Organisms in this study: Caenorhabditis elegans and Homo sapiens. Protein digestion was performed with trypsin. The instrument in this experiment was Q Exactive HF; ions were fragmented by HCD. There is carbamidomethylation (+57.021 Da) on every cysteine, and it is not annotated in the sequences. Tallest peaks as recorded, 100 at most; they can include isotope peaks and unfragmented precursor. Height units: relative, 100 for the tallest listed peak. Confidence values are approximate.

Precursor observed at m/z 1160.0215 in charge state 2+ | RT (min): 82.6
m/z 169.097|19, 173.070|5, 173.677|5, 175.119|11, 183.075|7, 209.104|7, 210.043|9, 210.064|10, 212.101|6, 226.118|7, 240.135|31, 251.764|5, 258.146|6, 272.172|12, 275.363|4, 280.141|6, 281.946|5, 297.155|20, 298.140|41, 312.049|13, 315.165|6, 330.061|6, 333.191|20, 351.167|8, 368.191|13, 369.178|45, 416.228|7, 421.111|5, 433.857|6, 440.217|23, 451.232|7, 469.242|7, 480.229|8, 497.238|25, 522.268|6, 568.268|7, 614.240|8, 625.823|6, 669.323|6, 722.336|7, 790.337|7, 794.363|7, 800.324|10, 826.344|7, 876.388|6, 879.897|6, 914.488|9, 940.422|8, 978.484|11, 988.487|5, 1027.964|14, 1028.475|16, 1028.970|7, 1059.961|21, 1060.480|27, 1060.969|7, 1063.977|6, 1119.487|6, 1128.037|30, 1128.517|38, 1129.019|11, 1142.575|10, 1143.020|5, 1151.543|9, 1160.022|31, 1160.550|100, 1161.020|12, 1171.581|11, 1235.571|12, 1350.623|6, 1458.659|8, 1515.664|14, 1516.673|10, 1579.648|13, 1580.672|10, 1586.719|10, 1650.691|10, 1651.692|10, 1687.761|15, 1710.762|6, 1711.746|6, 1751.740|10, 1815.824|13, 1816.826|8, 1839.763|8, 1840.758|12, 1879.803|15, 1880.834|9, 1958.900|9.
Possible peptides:
  (ac)-SAPAAGATAGGDDAADRNVEM(ox)WK | 0.99
PTMs: acetylation on the N-terminus and oxidation on M21; Calculated mass: 2318.0233 Da; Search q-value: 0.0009; Measured neutral mass: 2318.028 Da; Residues the ladder does not order: S1-A2, G10-D12, A14-D16, R17-V19, W22-K23
Assignments: b2-18 = 183.075, int(APA) = 240.135, int(PAAG) = 297.155, b3 = 298.140, y2 = 333.191, b4-18 = 351.167, int(PAAGA) = 368.191, b4 = 369.178, y3-64 = 416.228, b5 = 440.217, a6 = 469.242, y3 = 480.229, b6 = 497.238, b7 = 568.268, b8 = 669.323, b9-18 = 722.336, y14(2+) = 790.337, y16(2+) = 876.388, y7-64 = 914.488, y18(2+) = 940.422, y7 = 978.484, y21(2+) = 1059.961, precursor(2+) = 1160.022, y10-64 = 1171.581, y10 = 1235.571, y11 = 1350.623, y13-64 = 1458.659, y15-64 = 1586.719, y15 = 1650.691, y15 13C = 1651.692, y16-64 = 1687.761, b19 = 1710.762, y16 = 1751.740, y18-64 = 1815.824, y18-64 13C = 1816.826, y18 = 1879.803